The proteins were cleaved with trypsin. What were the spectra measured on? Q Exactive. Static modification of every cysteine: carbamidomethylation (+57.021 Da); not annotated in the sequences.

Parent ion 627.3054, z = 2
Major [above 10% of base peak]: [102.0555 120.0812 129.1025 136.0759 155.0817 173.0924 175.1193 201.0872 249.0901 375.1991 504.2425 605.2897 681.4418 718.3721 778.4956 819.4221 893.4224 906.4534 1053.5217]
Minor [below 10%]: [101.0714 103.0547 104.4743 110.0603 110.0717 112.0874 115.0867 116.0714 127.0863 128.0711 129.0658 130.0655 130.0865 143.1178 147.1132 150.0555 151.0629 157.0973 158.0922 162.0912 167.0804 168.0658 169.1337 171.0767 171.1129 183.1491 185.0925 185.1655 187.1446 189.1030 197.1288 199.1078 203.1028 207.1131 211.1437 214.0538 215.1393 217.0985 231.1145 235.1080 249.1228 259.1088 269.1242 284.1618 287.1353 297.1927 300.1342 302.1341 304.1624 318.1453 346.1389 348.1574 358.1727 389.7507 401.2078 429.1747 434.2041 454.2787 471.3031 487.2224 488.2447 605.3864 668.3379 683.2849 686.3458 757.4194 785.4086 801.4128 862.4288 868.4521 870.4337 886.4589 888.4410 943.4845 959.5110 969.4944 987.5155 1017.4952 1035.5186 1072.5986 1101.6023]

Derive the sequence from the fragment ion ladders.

The precursor has m/z 627.3054 and charge 2+, which gives a neutral mass of 1252.596 Da.

y ladder (C-terminus first), start = water + proton (19.018):
y1 175.1193: +156.1015 = R
y2 304.1624: +129.0431 = E
y3 375.1991: +71.0367 = A
y4 504.2425: +129.0434 = E
y5 605.2897: +101.0472 = T
y6 718.3721: +113.0824 = L/I
y7 819.4221: +101.0500 = T
y8 906.4534: +87.0313 = S
y9 1053.5217: +147.0683 = F
Difference between MH+ and the last y ion: 200.08 = a gap that could be A + E

b series | from N-terminus | start H+ (1.007):
b2 201.0872: +200.0799 = a gap that could be A + E
b3 348.1574: +147.0702 = F

Reading, N- to C-terminus: [gap 200.0799]FSTLTEAER (unresolved stretches are given as masses). Any L could be I.

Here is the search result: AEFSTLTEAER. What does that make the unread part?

AE weighs 200.080, for the gap of 200.0799.
The whole peptide comes to 1252.594 Da, against 1252.596 measured.

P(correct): 0.99
Marked peaks: 175.1193 = y1 | 304.1624 = y2 | 375.1991 = y3 | 504.2425 = y4 | 605.2897 = y5 | 718.3721 = y6 | 819.4221 = y7 | 906.4534 = y8 | 1053.5217 = y9 | 201.0872 = b2 | 348.1574 = b3 | 158.0922 = y1-NH3 | 287.1353 = y2-NH3 | 358.1727 = y3-NH3 | 801.4128 = y7-H2O | 401.2078 = y7-H2O++ | 888.4410 = y8-H2O | 1035.5186 = y9-H2O | 173.0924 = a2 | 187.1446 = internal TL-CO | 197.1288 = internal TL-H2O | 207.1131 = internal FS-CO | 215.1393 = internal TL | 217.0985 = internal FS-H2O | 235.1080 = internal FS | 302.1341 = internal TEA | 102.0555 = Imm-E | 112.0874 = Imm-R-NH3 | 120.0812 = Imm-F